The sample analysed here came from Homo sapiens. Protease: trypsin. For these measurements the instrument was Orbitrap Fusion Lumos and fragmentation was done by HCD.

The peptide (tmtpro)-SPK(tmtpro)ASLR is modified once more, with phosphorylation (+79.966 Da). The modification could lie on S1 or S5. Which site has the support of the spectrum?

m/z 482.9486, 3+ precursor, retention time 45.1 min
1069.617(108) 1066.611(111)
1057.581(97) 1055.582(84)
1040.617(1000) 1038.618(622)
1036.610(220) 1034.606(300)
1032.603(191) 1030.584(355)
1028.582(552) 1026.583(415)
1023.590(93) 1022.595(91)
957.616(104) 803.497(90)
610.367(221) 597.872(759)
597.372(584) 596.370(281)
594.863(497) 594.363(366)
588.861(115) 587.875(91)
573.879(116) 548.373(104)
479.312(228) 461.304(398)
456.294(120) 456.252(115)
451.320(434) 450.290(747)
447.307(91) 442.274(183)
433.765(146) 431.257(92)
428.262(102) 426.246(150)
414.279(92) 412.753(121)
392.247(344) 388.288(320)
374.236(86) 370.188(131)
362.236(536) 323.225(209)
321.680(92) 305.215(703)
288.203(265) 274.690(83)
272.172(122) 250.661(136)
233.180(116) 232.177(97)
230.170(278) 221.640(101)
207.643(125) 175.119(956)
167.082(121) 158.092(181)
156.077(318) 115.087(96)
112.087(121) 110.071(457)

Site assignment: S5 ((tmtpro)-SPK(tmtpro)AS(ph)LR). Putting the modification on S5 matches b1 at 392.247 and b3²⁺ at 461.304; putting it on S1 does not.

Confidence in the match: 99%
Assigned peaks: 175.119 [y1] | 288.203 [y2] | 392.247 [b1] | 461.304 [b3²⁺] | 158.092 [y1-NH3] | 428.262 [y4-H3PO4] | 957.616 [y6-H3PO4] | 479.312 [y6-H3PO4²⁺] | 587.875 [b6-H3PO4²⁺] | 450.290 [prec-H3PO4³⁺] | 112.087 [immonium R-NH3] | 305.215 [cleaved tag]